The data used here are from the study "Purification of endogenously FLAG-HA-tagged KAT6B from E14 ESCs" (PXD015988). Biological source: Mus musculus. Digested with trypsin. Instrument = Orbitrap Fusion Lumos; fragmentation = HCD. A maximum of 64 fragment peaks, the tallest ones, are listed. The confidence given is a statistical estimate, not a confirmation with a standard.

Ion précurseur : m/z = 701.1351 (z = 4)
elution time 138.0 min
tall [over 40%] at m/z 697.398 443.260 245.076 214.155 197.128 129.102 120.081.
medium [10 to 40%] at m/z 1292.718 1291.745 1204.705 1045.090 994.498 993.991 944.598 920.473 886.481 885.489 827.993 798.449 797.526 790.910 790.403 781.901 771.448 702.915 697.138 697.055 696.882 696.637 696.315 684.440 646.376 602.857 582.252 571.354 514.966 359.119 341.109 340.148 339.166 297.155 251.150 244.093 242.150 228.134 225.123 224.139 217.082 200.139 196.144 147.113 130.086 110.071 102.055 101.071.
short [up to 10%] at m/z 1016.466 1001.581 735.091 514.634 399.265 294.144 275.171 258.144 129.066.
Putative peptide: QLDENISSFLLHLSPYFLLKPAQK (99%)
Modifications: none | Elemental formula: C132H205N31O36 | Calculated mass: 2800.5164 Da | Precursor error: -1.8 ppm | Backbone bonds with an ion: 15 of 23 | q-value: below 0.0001 | Source protein: HEAT repeat-containing protein 1 (Heatr1, G3X9B1) | Location: 89-112 | Precursor neutral mass: 2800.511 Da
Fragment assignments:
ion	m/z
imm(F)	120.08
y4+	443.26
y1-H2O+	129.10
a2+	214.16
DE internal	245.08
y5+	571.35
NI-CO internal	200.14
y13++	771.45
y18++	1045.09
y6+	684.44
precursor-NH3++++	696.88
DEN internal	359.12
imm(H)	110.07
b2-NH3+	225.12
y7+	797.53
b3-NH3+	340.15
LH internal	251.15
precursor-NH3++++ 13C	697.14
y1+	147.11
y10+	1204.71
precursor-H2O++++	696.64
y18+++	697.06
b16-H2O++	920.47
y11+	1291.75
b14-NH3++	790.91
DE-CO internal	217.08
b17-NH3++	994.50
y10++	602.86
b2+	242.15
y14++	827.99
y8+	944.60
b14-H2O++	790.40
EN internal	244.09
y11++	646.38
a1+	101.07
NI internal	228.13
y1-NH3+	130.09
y12++	702.92
DEN-H2O internal	341.11
b6-NH3+	696.32
imm(E)	102.06
PAQ internal	297.16
b5-H2O+	582.25
b2-H2O+	224.14
y13+++ 13C	514.97
b17-H2O++	993.99
b3-H2O+	339.17
y2+	275.17
y7++	399.27
y17++	1001.58
y13+++	514.63
y2-NH3+	258.14
b9-H2O+	1016.47